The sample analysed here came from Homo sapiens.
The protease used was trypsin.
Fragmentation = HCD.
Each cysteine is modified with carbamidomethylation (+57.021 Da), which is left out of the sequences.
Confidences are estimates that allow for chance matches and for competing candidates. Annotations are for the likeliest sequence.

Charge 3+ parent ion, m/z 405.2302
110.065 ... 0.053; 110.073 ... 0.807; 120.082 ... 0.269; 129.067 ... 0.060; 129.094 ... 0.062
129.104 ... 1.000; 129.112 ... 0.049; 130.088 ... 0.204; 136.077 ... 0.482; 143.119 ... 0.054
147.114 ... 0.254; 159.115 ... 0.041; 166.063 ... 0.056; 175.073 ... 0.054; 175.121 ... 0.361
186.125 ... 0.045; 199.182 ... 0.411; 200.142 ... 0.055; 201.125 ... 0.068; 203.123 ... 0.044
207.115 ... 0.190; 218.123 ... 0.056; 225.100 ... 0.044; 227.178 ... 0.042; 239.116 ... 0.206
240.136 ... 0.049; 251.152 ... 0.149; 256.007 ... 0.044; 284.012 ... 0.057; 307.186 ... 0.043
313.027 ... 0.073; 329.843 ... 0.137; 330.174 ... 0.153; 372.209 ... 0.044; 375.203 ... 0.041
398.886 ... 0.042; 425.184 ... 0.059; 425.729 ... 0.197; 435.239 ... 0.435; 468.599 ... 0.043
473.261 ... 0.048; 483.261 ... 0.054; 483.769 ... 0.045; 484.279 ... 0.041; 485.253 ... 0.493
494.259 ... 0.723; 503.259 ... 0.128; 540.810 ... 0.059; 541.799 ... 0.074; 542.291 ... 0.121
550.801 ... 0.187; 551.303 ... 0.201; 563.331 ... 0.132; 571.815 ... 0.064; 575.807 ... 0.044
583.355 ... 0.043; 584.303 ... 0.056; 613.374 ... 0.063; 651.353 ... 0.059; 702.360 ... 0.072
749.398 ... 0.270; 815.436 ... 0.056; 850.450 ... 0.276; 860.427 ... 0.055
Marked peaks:
y_1 +R 175.12
y_3 +PY 435.24
y_3 2+ 218.12
y_4 +K 563.33
y_6 +GE 749.40
y_6 2+ 375.20
y_7 +T 850.45
y_7 2+ 425.73
y_8 2+ +H 494.26
y_8 3+ 329.84
y_9 2+ +I 550.80
b_2 +II 227.18
b_6 651.35
y_8-H2O 2+ 485.25
y_9-H2O 2+ 541.80
y_9-NH3 2+ 542.29
a_2 199.18
HT internal 239.12
IH internal 251.15
HTGE internal 425.18
Imm-H 110.07
Imm-Y 136.08
y_9 2+ isotope 551.30
Leading candidate: IIHTGEKPYR
Confidence in the match: 0.40
Alternatives: ILHTGEKPYR (confidence 0.40); IIHTGERPYK (confidence 0.20)
Measured neutral mass: 1212.669 Da